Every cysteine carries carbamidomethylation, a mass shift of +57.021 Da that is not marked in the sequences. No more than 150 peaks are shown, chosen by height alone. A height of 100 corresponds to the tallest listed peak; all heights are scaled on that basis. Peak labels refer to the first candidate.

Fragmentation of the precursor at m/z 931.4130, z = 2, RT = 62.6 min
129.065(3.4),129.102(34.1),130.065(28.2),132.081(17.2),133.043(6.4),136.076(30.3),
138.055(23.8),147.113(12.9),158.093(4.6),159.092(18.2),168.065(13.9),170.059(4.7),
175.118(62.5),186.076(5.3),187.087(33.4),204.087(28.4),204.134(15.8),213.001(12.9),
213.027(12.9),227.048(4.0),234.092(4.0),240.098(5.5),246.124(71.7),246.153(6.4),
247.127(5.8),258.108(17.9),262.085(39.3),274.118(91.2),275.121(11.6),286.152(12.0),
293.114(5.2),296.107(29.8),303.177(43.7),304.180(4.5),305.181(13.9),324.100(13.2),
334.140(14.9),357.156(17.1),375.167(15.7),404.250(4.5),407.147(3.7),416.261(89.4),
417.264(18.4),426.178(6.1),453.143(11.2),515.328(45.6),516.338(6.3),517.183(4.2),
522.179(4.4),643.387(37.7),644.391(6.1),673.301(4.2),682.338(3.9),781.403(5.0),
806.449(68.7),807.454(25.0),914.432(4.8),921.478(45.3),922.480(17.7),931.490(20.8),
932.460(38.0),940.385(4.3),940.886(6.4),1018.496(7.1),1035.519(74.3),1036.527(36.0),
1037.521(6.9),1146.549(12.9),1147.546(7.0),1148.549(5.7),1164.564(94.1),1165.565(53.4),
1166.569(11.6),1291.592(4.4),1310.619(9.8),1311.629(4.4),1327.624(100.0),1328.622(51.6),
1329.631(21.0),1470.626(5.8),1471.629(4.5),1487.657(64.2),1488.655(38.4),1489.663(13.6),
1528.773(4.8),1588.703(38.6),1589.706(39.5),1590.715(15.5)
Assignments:
y1 +R 175.118
y2 +Q 303.177
y3 +L 416.261
y4 +V 515.328
y5 +Q 643.387
y6 +Y 806.449
y7 +D 921.478
y8 +N 1035.519
y9 +E 1164.564
y10 +Y 1327.624
y11 +C 1487.657
y12 +T 1588.703
b2 +SW 274.118
b3 +T 375.167
y1-NH3 158.093
y2-NH3 286.152
y8-NH3 1018.496
y9-H2O 1146.549
y11-NH3 1470.626
b3-H2O 357.156
b4-H2O 517.183
a2 246.124
TC-CO internal 234.092
TC internal 262.085
YE internal 293.114
CY-CO internal 296.107
CY internal 324.100
CYE internal 453.143
YEND internal 522.179
imm(C(cam)) 133.043
imm(Y) 136.076
imm(W) 159.092
a2 iso1 247.127
b2 iso1 275.121
y2 iso1 304.180
y3 iso1 417.264
y5 iso1 644.391
y6 iso1 807.454
y7 iso1 922.480
y8 iso1 1036.527
y9-H2O iso1 1147.546
y9-H2O iso2 1148.549
y9 iso1 1165.565
y9 iso2 1166.569
y10 iso1 1328.622
y10 iso2 1329.631
y11-NH3 iso1 1471.629
y11 iso1 1488.655
y11 iso2 1489.663
y12 iso1 1589.706
y12 iso2 1590.715
Likeliest peptide: SWTCYENDYQVLQR, 99%
Precursor mass error: +0.7 ppm; Bond coverage: 12 of 13; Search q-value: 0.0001; Protein match: Uncharacterized protein (DPMN_025889, A0A9D4LS72); Organism: Dreissena polymorpha; Observed mass: 1860.811 Da; Order not fixed by the main ion series: S1-W2

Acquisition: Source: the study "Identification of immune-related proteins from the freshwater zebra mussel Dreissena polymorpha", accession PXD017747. The material is from Dreissena polymorpha. The sample was digested using trypsin. Analysis was carried out on Q Exactive HF.